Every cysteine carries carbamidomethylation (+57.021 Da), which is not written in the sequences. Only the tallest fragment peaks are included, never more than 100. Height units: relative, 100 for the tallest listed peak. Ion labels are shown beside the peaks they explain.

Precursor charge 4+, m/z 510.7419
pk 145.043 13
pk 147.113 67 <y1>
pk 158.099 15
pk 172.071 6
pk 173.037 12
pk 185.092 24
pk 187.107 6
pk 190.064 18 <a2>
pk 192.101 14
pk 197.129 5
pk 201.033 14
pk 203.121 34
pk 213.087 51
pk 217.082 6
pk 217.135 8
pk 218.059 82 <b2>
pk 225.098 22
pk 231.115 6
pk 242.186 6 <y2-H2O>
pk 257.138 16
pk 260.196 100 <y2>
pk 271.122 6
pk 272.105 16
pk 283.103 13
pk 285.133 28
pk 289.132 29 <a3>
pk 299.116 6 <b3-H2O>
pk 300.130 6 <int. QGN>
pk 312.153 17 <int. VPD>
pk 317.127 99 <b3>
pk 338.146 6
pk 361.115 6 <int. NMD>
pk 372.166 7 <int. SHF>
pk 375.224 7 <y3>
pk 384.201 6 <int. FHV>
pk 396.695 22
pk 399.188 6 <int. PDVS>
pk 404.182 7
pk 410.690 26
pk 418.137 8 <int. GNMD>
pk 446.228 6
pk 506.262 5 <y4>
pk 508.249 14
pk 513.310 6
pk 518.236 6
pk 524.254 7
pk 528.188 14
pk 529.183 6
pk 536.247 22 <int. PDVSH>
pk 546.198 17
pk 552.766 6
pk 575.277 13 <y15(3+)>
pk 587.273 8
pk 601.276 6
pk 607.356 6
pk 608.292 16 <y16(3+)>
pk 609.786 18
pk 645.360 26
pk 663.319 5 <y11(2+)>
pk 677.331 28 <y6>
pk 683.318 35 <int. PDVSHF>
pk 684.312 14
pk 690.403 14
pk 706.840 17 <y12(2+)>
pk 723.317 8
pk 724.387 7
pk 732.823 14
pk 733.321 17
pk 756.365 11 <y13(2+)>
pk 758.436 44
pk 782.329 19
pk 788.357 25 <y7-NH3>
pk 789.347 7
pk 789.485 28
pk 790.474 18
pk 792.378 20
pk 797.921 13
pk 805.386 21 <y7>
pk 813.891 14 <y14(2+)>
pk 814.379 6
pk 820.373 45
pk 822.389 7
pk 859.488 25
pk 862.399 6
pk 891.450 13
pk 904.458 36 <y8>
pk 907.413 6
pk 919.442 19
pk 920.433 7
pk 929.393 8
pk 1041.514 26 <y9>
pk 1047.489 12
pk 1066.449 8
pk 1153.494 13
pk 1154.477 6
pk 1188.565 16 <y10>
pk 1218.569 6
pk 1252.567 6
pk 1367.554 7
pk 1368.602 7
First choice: CGVPDVSHFHVQGNMDIK
Match confidence: 99%
Alternative assignments: nothing close
Mods: only the fixed ones
Chemical formula: C87H134N26O27S2
Theoretical neutral mass: 2038.9353 Da
Bonds covered: 15 of 17
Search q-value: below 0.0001
Neutral mass: 2038.938 Da

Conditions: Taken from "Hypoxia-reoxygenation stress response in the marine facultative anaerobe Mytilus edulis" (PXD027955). Origin (species): Mytilus edulis. Sample conditions: material: digestive gland mitochondria; extract: phosphoprotein enrichment; treatment: hypoxia-reoxygenation (10 min anoxia, 15 min reoxygenation). Peptides were produced with trypsin as the protease. Measurements were performed with Q Exactive as the instrument.